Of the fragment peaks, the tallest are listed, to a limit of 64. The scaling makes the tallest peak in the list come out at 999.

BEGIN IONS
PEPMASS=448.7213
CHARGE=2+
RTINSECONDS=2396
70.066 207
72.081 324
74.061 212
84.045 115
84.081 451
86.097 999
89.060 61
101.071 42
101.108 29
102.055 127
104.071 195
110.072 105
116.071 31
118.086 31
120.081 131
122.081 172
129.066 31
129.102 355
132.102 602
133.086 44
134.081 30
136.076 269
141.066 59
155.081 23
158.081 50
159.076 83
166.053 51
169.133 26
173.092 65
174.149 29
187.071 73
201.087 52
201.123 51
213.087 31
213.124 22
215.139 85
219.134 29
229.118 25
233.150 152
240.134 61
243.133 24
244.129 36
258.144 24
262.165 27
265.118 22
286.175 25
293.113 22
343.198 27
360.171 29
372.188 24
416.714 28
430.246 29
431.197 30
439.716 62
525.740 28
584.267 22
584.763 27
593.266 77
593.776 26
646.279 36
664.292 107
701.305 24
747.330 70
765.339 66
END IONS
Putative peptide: KDYEGATL
Match confidence: favoured, 65%
Other possibilities: KDAGEYTI, outside chance, 15%; KEQYDTI, outside chance, 15%
Different peptides fit this precursor.
Neutral mass: 895.428 Da
Marked peaks under the best match: y1 +L = 132.102, y2 +T = 233.150, b2 +KD = 244.129, b6 = 664.292, b7 +T = 765.339, y2-H2O = 215.139, y3-H2O = 286.175, y4-H2O = 343.198, b6-H2O = 646.279, b7-H2O = 747.330, a1 = 101.108, p-H2O(2+) = 439.716, int. GA-CO = 101.071, int. GA = 129.066, int. AT-H2O = 155.081, int. EG-CO = 159.076, int. AT = 173.092, int. EG = 187.071, int. YE-CO = 265.118, int. YE = 293.113, imm T = 74.061, imm E-H2O = 84.045, imm K-NH3 = 84.081, imm L/I = 86.097, imm E = 102.055, imm Y = 136.076

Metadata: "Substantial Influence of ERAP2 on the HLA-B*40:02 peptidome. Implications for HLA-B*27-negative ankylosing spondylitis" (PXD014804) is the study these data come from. Organism: Homo sapiens. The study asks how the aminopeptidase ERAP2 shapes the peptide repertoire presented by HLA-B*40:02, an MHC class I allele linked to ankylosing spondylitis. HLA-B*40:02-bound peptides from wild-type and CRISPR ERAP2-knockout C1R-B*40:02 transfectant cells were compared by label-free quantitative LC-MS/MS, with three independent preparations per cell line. Sample conditions: strain: HMy2.C1R transfected with HLA-B*40:02; material: B lymphoblastoid cells; extract: HLA class I-bound peptides (W6/32 immunoaffinity, acid elution). These are peptides measured without any protease digest. The measurements used Q Exactive as the mass spectrometer and HCD for fragmentation.